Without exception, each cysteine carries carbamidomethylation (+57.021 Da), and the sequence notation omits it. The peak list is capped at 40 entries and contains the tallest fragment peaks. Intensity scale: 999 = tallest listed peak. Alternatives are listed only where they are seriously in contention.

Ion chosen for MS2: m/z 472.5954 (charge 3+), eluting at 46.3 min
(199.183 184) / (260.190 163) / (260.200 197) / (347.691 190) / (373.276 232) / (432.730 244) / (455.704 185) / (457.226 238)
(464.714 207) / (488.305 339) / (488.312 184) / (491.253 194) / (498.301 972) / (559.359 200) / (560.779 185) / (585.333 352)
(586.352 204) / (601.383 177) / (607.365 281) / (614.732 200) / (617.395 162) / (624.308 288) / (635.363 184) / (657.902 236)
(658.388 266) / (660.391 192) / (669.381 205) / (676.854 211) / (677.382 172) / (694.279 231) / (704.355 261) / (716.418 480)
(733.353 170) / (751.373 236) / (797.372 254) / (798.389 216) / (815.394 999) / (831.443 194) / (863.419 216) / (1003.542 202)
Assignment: RILDSDDLLDIK
Match probability: 99%
Chemical formula: C61H106N16O22 | Calculated mass: 1414.7668 Da | Precursor mass error: -1.7 ppm | Explained intensity: 40% | Measured neutral mass: 1414.764 Da | Specificity: one end was not made by the enzyme
Marked peaks: y2 +IK = 260.20; y4 +LD = 488.31; y5 +L = 601.38; y6 +D = 716.42; y7 +D = 831.44; b4 = 498.30; b5 +S = 585.33; b7 +DD = 815.39; b7-18 = 797.37; internal DDLL = 457.23

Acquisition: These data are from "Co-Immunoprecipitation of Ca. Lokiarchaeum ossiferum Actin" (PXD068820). organism=Candidatus Lokiarchaeum ossiferum. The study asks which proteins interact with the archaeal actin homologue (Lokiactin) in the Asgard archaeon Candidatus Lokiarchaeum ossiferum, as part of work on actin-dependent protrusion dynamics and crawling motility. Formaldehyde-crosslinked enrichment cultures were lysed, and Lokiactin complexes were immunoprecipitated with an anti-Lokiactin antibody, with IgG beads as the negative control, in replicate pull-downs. Mild formaldehyde crosslinking, detergent lysis, anti-Lokiactin or IgG magnetic-bead IP; on-bead LysC/trypsin digestion, C18 StageTips; nanoLC (Aurora C18, 60 min gradient) on timsTOF HT in DDA-PASEF mode; FragPipe label-free quantification. The peptides come from proteins digested with trypsin. Which instrument? timsTOF HT.